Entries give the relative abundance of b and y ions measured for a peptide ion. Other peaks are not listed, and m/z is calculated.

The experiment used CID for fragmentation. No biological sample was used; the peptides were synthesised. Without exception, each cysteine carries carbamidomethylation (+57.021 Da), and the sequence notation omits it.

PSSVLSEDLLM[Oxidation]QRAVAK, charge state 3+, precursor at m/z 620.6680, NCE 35
185.092 = 2 = b2+
218.150 = 2 = y2+
272.124 = 2 = b3+
317.218 = 1 = y3+
336.711 = 1 = y6++
371.193 = 4 = b4+
388.255 = 1 = y4+
410.229 = 1 = y7++
484.277 = 5 = b5+
523.313 = 22 = y9++
544.357 = 1 = y5+
571.309 = 2 = b6+
580.826 = 7 = y10++
645.348 = 7 = y11++
672.415 = 1 = y6+
688.864 = 31 = y12++
700.351 = 1 = b7+
736.874 = 2 = b13++
745.406 = 64 = y13++
772.393 = 2 = b14++
794.940 = 19 = y14++
815.378 = 6 = b8+
819.451 = 1 = y7+
821.927 = 2 = b15++
838.456 = 100 = y15++
857.446 = 3 = b16++
881.972 = 71 = y16++
928.462 = 1 = b9+
932.535 = 1 = y8+
1041.546 = 1 = b10+
1045.619 = 1 = y9+
1160.646 = 1 = y10+
1188.582 = 1 = b11+
1376.720 = 1 = y12+
1489.804 = 1 = y13+

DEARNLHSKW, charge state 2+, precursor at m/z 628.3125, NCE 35
205.097 = 1 = y1+
245.077 = 1 = b2+
316.114 = 1 = b3+
333.192 = 6 = y2+
335.687 = 1 = y5++
350.175 = 2 = b6++
392.709 = 1 = y6++
418.704 = 7 = b7++
420.224 = 12 = y3+
462.220 = 19 = b8++
472.215 = 5 = b4+
506.278 = 38 = y8++
526.268 = 100 = b9++
557.283 = 9 = y4+
570.799 = 29 = y9++
586.258 = 6 = b5+
670.367 = 2 = y5+
699.342 = 11 = b6+
784.410 = 2 = y6+
836.401 = 35 = b7+
923.433 = 14 = b8+
940.511 = 1 = y7+
1011.548 = 1 = y8+
1051.528 = 1 = b9+

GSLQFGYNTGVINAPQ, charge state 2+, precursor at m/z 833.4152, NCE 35
244.129 = 33 = y2+
258.145 = 1 = b3+
315.166 = 17 = y3+
386.203 = 11 = b4+
429.209 = 17 = y4+
533.272 = 17 = b5+
542.293 = 47 = y5+
590.293 = 5 = b6+
641.362 = 5 = y6+
698.383 = 18 = y7+
753.357 = 72 = b7+
799.431 = 35 = y8+
867.400 = 19 = b8+
913.474 = 100 = y9+
968.447 = 14 = b9+
1025.469 = 4 = b10+
1076.537 = 11 = y10+
1124.537 = 62 = b11+
1133.559 = 38 = y11+
1237.621 = 32 = b12+
1280.627 = 48 = y12+
1351.664 = 29 = b13+
1408.686 = 9 = y13+
1422.701 = 74 = b14+
1519.754 = 1 = b15+
1521.770 = 1 = y14+

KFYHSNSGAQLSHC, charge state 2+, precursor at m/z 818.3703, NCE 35
276.171 = 3 = b2+
316.107 = 24 = y2+
403.139 = 27 = y3+
430.190 = 2 = y8++
439.234 = 8 = b3+
461.214 = 1 = b8++
487.211 = 1 = y9++
496.733 = 1 = b9++
516.224 = 17 = y4+
530.727 = 1 = y10++
560.762 = 3 = b10++
576.293 = 29 = b4+
599.257 = 18 = y11++
617.304 = 6 = b11++
644.282 = 11 = y5+
660.820 = 8 = b12++
663.325 = 18 = b5+
680.789 = 21 = y12++
715.319 = 35 = y6+
729.350 = 100 = b13++
754.323 = 72 = y13++
772.341 = 22 = y7+
777.368 = 10 = b6+
859.373 = 20 = y8+
864.400 = 13 = b7+
921.421 = 4 = b8+
973.416 = 23 = y9+
992.458 = 19 = b9+
1060.448 = 57 = y10+
1120.517 = 25 = b10+
1197.507 = 37 = y11+
1233.601 = 42 = b11+
1320.633 = 31 = b12+
1360.570 = 10 = y12+
1457.692 = 2 = b13+
1507.638 = 1 = y13+

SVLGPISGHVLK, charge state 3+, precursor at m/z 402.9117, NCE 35
147.113 = 1 = y1+
187.108 = 10 = b2+
248.666 = 1 = y4++
260.197 = 1 = y2+
277.176 = 1 = y5++
300.192 = 1 = b3+
320.692 = 1 = y6++
357.213 = 1 = b4+
359.265 = 1 = y3+
377.235 = 1 = y7++
424.735 = 1 = b9++
425.761 = 3 = y8++
454.266 = 7 = b5+
454.272 = 7 = y9++
474.269 = 1 = b10++
496.324 = 1 = y4+
510.814 = 100 = y10++
530.811 = 1 = b11++
553.346 = 1 = y5+
560.348 = 1 = y11++
567.350 = 1 = b6+
640.378 = 1 = y6+
654.382 = 1 = b7+
753.462 = 1 = y7+
850.515 = 1 = y8+
907.536 = 1 = y9+

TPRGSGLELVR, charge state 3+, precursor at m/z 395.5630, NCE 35
137.597 = 1 = y2++
175.119 = 29 = y1+
178.108 = 1 = b3++
199.108 = 1 = b2+
206.619 = 1 = b4++
250.135 = 3 = b5++
258.661 = 7 = y4++
274.187 = 39 = y2+
278.646 = 1 = b6++
315.203 = 10 = y5++
335.188 = 62 = b7++
343.713 = 2 = y6++
355.209 = 2 = b3+
387.229 = 97 = y7++
387.271 = 97 = y3+
399.709 = 13 = b8++
412.230 = 1 = b4+
415.740 = 1 = y8++
456.251 = 19 = b9++
493.791 = 4 = y9++
499.262 = 10 = b5+
505.785 = 2 = b10++
516.314 = 100 = y4+
542.317 = 15 = y10++
556.284 = 19 = b6+
629.398 = 1 = y5+
669.368 = 33 = b7+
686.420 = 1 = y6+
798.410 = 10 = b8+
830.473 = 1 = y8+
911.495 = 1 = b9+

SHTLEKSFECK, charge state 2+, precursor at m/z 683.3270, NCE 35
225.098 = 50 = b2+
307.143 = 40 = y2+
326.146 = 24 = b3+
335.647 = 1 = y5++
392.203 = 2 = b7++
436.186 = 7 = y3+
439.230 = 6 = b4+
464.216 = 1 = y7++
530.259 = 1 = b9++
568.273 = 51 = b5+
571.282 = 33 = y9++
583.254 = 24 = y4+
610.274 = 42 = b10++
639.811 = 34 = y10++
670.286 = 39 = y5+
696.367 = 8 = b6+
783.400 = 8 = b7+
798.381 = 54 = y6+
927.424 = 37 = y7+
930.468 = 11 = b8+
1040.508 = 77 = y8+
1059.510 = 66 = b9+
1141.556 = 100 = y9+
1219.541 = 21 = b10+

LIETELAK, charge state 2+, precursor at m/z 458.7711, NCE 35
147.113 = 1 = y1+
218.150 = 1 = y2+
227.175 = 27 = b2+
331.234 = 1 = y3+
345.687 = 1 = y6++
356.218 = 3 = b3+
402.229 = 1 = y7++
561.324 = 8 = y5+
586.308 = 1 = b5+
690.367 = 100 = y6+
699.392 = 1 = b6+
770.429 = 1 = b7+
803.451 = 4 = y7+

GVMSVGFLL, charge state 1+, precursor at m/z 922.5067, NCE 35
288.138 = 1 = b3+
375.170 = 1 = b4+
392.254 = 1 = y3+
449.276 = 1 = y4+
474.238 = 6 = b5+
531.260 = 3 = b6+
548.344 = 10 = y5+
635.376 = 15 = y6+
678.328 = 36 = b7+
766.417 = 14 = y7+
791.412 = 100 = b8+
865.485 = 8 = y8+

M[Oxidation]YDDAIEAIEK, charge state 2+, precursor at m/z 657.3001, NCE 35
276.155 = 15 = y2+
295.163 = 1 = y5++
311.106 = 20 = b2+
387.224 = 1 = y7++
389.239 = 14 = y3+
426.133 = 18 = b3+
460.277 = 35 = y4+
502.251 = 1 = y9++
541.160 = 18 = b4+
583.782 = 1 = y10++
589.319 = 83 = y5+
612.197 = 22 = b5+
702.403 = 58 = y6+
725.281 = 21 = b6+
773.440 = 35 = y7+
854.324 = 12 = b7+
888.467 = 53 = y8+
925.361 = 11 = b8+
1003.494 = 100 = y9+
1038.445 = 17 = b9+
1166.558 = 11 = y10+
1167.487 = 13 = b10+

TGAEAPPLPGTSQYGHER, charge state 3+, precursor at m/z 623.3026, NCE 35
221.114 = 1 = y3++
230.114 = 2 = b3+
249.625 = 1 = y4++
304.162 = 1 = y2+
331.156 = 1 = y5++
359.156 = 3 = b4+
395.186 = 1 = y6++
430.193 = 9 = b5+
441.220 = 1 = y3+
489.225 = 1 = y8++
498.242 = 1 = y4+
517.736 = 1 = y9++
527.246 = 1 = b6+
566.263 = 2 = y10++
661.305 = 1 = y5+
671.331 = 3 = y12++
719.857 = 100 = y13++
737.383 = 1 = b8+
755.376 = 28 = y14++
789.364 = 1 = y6+
819.897 = 14 = y15++
834.436 = 1 = b9+
847.394 = 1 = b17++
855.416 = 4 = y16++
876.396 = 1 = y7+
883.926 = 1 = y17++
891.457 = 1 = b10+
977.444 = 1 = y8+
992.505 = 1 = b11+
1034.465 = 1 = y9+
1079.537 = 1 = b12+
1131.518 = 1 = y10+
1207.595 = 1 = b13+
1244.602 = 1 = y11+
1341.655 = 1 = y12+
1370.659 = 1 = b14+

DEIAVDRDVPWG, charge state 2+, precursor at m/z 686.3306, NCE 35
245.077 = 4 = b2+
262.119 = 2 = y2+
358.161 = 1 = b3+
359.171 = 57 = y3+
365.188 = 1 = y6++
400.201 = 1 = b7++
422.701 = 1 = y7++
429.198 = 1 = b4+
457.714 = 1 = b8++
458.240 = 1 = y4+
472.235 = 1 = y8++
507.249 = 1 = b9++
528.266 = 2 = b5+
555.775 = 5 = b10++
564.296 = 1 = y10++
573.267 = 1 = y5+
628.817 = 1 = y11++
643.293 = 1 = b6+
648.815 = 10 = b11++
729.368 = 1 = y6+
799.394 = 1 = b7+
844.395 = 4 = y7+
914.421 = 1 = b8+
943.463 = 2 = y8+
1013.490 = 100 = b9+
1014.500 = 40 = y9+
1110.543 = 1 = b10+
1127.584 = 1 = y10+
1256.627 = 1 = y11+